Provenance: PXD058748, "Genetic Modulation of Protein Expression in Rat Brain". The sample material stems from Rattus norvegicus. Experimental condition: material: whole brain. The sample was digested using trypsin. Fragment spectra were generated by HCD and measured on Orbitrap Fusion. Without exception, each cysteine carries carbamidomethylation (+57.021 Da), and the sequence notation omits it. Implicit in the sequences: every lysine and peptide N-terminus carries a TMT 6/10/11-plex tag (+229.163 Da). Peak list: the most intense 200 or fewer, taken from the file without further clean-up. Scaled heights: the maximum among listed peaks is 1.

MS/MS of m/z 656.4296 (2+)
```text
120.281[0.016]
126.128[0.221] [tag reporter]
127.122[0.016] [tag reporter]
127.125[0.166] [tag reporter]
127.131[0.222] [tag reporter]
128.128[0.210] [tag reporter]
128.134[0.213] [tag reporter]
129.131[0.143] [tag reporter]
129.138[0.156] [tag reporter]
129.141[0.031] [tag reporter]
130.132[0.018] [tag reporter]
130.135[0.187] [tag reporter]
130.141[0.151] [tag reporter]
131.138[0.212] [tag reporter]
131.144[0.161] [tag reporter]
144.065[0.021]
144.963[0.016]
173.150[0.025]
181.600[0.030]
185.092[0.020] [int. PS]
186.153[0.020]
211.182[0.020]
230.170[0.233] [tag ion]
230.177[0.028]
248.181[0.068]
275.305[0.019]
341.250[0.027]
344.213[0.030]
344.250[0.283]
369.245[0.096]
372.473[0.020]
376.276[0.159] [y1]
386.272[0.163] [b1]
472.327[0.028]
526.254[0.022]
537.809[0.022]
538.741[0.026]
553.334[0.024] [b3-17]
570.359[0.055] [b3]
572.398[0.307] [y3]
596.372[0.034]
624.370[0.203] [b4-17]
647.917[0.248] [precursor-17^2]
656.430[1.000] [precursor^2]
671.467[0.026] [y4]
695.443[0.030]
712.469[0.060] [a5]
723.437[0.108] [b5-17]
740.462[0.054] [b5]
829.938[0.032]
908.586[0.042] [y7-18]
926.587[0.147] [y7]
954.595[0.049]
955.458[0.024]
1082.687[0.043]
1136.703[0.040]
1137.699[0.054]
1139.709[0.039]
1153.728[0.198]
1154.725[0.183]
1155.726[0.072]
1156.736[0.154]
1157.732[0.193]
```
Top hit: RPSAVPVK
Match confidence: fairly high
PTMs: only the fixed ones
Error: +0.5 ppm
Protein's organism: Rattus norvegicus